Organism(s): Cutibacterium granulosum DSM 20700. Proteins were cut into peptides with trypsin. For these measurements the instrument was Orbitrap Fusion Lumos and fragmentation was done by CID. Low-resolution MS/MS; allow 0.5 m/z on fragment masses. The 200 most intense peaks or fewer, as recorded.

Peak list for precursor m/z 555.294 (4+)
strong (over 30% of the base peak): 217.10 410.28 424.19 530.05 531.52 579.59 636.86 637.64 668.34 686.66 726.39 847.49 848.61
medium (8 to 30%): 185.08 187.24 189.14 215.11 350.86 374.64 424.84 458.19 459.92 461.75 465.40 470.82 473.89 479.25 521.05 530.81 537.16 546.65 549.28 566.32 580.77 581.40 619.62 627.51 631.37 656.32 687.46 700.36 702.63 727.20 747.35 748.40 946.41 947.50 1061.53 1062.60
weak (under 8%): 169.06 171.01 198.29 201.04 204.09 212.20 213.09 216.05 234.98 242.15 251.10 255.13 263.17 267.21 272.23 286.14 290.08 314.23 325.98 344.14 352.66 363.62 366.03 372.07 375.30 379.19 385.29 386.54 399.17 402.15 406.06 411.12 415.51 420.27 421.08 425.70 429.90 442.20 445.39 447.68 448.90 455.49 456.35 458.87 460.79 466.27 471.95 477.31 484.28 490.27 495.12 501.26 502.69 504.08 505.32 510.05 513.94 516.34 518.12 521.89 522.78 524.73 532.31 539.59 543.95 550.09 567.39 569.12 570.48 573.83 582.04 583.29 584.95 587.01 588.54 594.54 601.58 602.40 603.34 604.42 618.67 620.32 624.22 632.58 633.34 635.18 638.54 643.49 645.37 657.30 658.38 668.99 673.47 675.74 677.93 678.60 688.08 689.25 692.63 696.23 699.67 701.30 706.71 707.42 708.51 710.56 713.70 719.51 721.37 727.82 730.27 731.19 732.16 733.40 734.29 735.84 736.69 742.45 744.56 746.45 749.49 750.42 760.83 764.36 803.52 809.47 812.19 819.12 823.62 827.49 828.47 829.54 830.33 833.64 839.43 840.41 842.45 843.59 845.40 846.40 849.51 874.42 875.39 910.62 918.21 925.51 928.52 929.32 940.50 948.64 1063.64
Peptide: TDFDRLVVDVETKPSMLPR
Confidence in the match: almost certain
Mods: none; Chemical formula: C97H160N26O31S; Explained intensity: 44%; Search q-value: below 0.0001
Ions assigned: [(189.14, "a2"), (217.10, "b2"), (272.23, "y2"), (350.86, "y6(2+)"), (374.64, "b6(2+)"), (385.29, "y3"), (424.19, "b7(2+)"), (458.19, "y12(3+)"), (473.89, "b8(2+)"), (479.25, "b4"), (516.34, "y4"), (521.05, "y9-18(2+)"), (530.05, "y9(2+)"), (531.52, "b9(2+)"), (579.59, "y10(2+)"), (603.34, "y5"), (604.42, "y5 13C"), (636.86, "y11(2+)"), (668.34, "y17(3+)"), (686.66, "y12(2+)"), (700.36, "y6"), (701.30, "y6 13C"), (748.40, "b6"), (749.49, "b6 13C"), (847.49, "b7"), (946.41, "b8"), (1061.53, "b9")]